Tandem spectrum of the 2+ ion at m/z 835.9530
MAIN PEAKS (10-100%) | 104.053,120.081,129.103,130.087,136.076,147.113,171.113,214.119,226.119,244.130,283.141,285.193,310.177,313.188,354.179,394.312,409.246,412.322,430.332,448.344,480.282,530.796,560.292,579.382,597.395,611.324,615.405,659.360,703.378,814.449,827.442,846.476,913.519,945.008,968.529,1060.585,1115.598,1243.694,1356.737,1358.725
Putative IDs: {"[Carbamyl]-GLVDKFPLFMAVYK": "99%"}
Modified residues: carbamylation on the N-terminus; Monoisotopic mass: 1669.8902 Da; Intensity explained: 74%; Backbone bonds with an ion: 11 of 13; Taxon: Homo sapiens; Observed mass: 1669.891 Da; Residues whose order the peaks leave open: G1-L2, P7-L8
Ions assigned: 968.529: y8; 214.119: b2; 129.103: y1-H2O; 310.177: y2; 1115.598: y9; 313.188: b3; 147.113: y1; 244.130: internal DK; 1358.725: y11; 120.081: imm(F); 560.292: internal PLFMA; 659.360: internal PLFMAV; 136.076: imm(Y); 703.378: b6; 104.053: imm(M); 1060.585: b9; 827.442: parent-NH3²⁺; 285.193: a3; 409.246: y3; 130.087: y1-NH3; 1243.694: y10; 913.519: b8; 480.282: y4; 530.796: b9²⁺; 611.324: y5; 171.113: internal AV

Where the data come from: Taxonomy: Homo sapiens. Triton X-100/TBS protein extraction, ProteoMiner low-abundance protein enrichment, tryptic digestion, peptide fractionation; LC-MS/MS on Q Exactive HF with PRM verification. Recorded for this sample: material: kidney tissue; method: LC-MS/MS, Q Exactive HF. Cleavage enzyme: trypsin. The experiment used HCD for fragmentation.